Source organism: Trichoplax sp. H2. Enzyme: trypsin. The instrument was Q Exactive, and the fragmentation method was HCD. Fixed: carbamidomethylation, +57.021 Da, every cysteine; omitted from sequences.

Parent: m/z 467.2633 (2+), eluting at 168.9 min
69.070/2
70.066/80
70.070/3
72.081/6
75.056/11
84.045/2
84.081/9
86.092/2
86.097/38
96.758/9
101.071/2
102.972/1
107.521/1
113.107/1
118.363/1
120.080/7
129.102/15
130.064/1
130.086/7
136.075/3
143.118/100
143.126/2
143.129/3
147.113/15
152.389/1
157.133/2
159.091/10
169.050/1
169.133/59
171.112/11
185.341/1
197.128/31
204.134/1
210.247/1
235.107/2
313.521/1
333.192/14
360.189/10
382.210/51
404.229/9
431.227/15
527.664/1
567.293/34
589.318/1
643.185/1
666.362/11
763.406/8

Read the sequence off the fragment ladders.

Converting the precursor at m/z 467.2633 (2+) to neutral mass gives 932.512 Da.

y-ion series, C-terminus onward, starting at 19.018 (water plus a proton):
y1 147.113: +128.095 = K
y2 333.192: +186.079 = W
y3 404.229: +71.037 = A
y4 567.293: +163.064 = Y
y5 666.362: +99.069 = V
y6 763.406: +97.044 = P
MH+ exceeds the last y ion by 170.11, corresponding to a mass that would fit A + V, or G + L/I

These steps get as far as (170.11 Da)PVYAWK, leaving the gaps open.

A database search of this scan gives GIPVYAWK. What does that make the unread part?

170.11 Da is GI, whose residues add up to 170.106.
Total: 932.512 Da calculated, 932.512 Da from the precursor.

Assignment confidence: 99%
Peak labels:
| m/z | ion |
|---|---|
| 147.113 | y1 +K |
| 333.192 | y2 +W |
| 404.229 | y3 +A |
| 567.293 | y4 +Y |
| 666.362 | y5 +V |
| 763.406 | y6 +P |
| 382.210 | y6^2+ |
| 171.112 | b2 +GI |
| 129.102 | y1-H2O |
| 130.086 | y1-NH3 |
| 143.118 | a2 |
| 169.133 | PV-CO internal |
| 197.128 | PV internal |
| 235.107 | YA internal |
| 360.189 | PVY internal |
| 431.227 | PVYA internal |
| 70.066 | imm. P |
| 72.081 | imm. V |
| 84.081 | imm. K-NH3 |
| 86.097 | imm. L/I |
| 136.075 | imm. Y |
| 159.091 | imm. W |